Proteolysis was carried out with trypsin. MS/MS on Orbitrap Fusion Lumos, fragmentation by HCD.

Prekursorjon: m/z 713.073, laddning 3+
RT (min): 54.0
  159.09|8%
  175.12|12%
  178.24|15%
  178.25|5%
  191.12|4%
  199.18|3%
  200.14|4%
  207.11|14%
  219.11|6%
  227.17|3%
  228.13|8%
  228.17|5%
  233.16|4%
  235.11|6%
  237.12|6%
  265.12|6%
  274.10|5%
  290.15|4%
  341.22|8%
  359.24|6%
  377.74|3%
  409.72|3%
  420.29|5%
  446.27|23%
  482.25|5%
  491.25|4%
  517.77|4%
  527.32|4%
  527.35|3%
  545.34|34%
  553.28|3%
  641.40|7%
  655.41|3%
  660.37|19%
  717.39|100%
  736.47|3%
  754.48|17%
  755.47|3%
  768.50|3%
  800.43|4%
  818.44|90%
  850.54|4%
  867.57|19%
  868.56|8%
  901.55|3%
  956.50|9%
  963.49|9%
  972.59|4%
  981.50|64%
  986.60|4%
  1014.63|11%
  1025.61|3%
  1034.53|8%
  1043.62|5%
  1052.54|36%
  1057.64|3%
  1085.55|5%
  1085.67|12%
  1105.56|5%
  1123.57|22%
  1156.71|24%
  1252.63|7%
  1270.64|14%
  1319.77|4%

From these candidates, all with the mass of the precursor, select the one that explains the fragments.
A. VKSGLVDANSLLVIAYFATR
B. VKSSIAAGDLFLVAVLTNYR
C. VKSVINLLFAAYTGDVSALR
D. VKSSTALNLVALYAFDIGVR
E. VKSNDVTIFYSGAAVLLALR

Option C. Matches (b and y ions) = 3 for A, 2 for B, 23 for C, 2 for D and 3 for E.

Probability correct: 0.99
Ion assignments: 175.12 -> y1 | 359.24 -> y3 | 446.27 -> y4 | 545.34 -> y5 | 660.37 -> y6 | 717.39 -> y7 | 818.44 -> y8 | 409.72 -> y8 2+ | 981.50 -> y9 | 491.25 -> y9 2+ | 1052.54 -> y10 | 1123.57 -> y11 | 1270.64 -> y12 | 228.17 -> b2 | 527.35 -> b5 | 641.40 -> b6 | 754.48 -> b7 | 377.74 -> b7 2+ | 867.57 -> b8 | 1014.63 -> b9 | 1085.67 -> b10 | 1156.71 -> b11 | 1319.77 -> b12 | 800.43 -> y8-H2O | 963.49 -> y9-H2O | 482.25 -> y9-H2O 2+ | 1034.53 -> y10-H2O | 517.77 -> y10-H2O 2+ | 1105.56 -> y11-H2O | 553.28 -> y11-H2O 2+ | 1252.63 -> y12-H2O | 736.47 -> b7-H2O | 850.54 -> b8-NH3 | 191.12 -> FA-CO internal | 199.18 -> LL-CO internal | 200.14 -> IN-CO internal | 207.11 -> AY-CO internal | 219.11 -> FA internal | 227.17 -> LL internal | 228.13 -> IN internal | 235.11 -> AY internal | 237.12 -> YT-CO internal | 265.12 -> YT internal | 274.10 -> TGD internal | 290.15 -> FAA internal | 341.22 -> INL internal